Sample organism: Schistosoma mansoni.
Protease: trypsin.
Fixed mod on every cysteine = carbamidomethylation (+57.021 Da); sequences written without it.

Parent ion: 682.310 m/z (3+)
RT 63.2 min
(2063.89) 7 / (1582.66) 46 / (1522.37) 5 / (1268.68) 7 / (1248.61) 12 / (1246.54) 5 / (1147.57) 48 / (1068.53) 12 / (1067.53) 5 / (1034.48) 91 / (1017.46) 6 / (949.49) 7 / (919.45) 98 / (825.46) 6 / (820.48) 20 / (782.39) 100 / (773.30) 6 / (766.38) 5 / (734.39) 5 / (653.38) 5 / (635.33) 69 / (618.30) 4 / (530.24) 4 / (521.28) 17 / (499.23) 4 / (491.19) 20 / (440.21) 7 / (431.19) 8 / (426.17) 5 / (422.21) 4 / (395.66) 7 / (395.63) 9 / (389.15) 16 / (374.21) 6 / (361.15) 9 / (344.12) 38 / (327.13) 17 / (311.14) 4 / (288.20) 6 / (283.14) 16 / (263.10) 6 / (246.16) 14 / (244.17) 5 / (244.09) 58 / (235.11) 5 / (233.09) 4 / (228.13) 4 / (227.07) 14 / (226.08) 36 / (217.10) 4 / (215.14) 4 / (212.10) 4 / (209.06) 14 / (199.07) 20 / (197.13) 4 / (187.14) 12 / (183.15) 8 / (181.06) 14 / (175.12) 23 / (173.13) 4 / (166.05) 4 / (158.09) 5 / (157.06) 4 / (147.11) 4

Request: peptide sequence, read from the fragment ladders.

For the precursor at m/z 682.310 in charge state 3+, the neutral mass is 2043.908 Da.

From the C-terminus, the y series, with water plus one proton (19.018) as its origin:
y1 175.12: +156.10 = R
y2 246.16: +71.04 = A
y3 374.21: +128.05 = Q
y4 521.28: +147.07 = F
y5 635.33: +114.05 = N
y6 782.39: +147.06 = F
y7 919.45: +137.06 = H
y8 1034.48: +115.03 = D
y9 1147.57: +113.09 = L/I
y10 1248.61: +101.04 = T
From the end of the y ladder to the whole peptide (MH+): 796.31 = an unread stretch

Together the steps give [796.31 Da]TLDHFNFQAR, with each open stretch written as its mass. Leu and Ile weigh the same, so both are written L.

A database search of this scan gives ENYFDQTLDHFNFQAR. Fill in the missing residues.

796.31: ENYFDQ, 796.303 by calculation
Calculated mass 2043.908 Da; observed 2043.908 Da.

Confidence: confident, 99%
Fragment ions: 158.09 is y1-NH3, 175.12 is y1, 187.14 is int TL-CO, 197.13 is int TL-H2O, 215.14 is int TL, 226.08 is b2-H2O, 227.07 is b2-NH3, 235.11 is int FD-CO, 244.09 is b2, 246.16 is y2, 263.10 is int FD, 283.14 is int YF-CO, 311.14 is int YF, 374.21 is y3, 389.15 is b3-H2O, 426.17 is int YFD, 521.28 is y4, 618.30 is y5-NH3, 635.33 is y5, 782.39 is y6, 919.45 is y7, 1017.46 is y8-NH3, 1034.48 is y8, 1147.57 is y9, 1248.61 is y10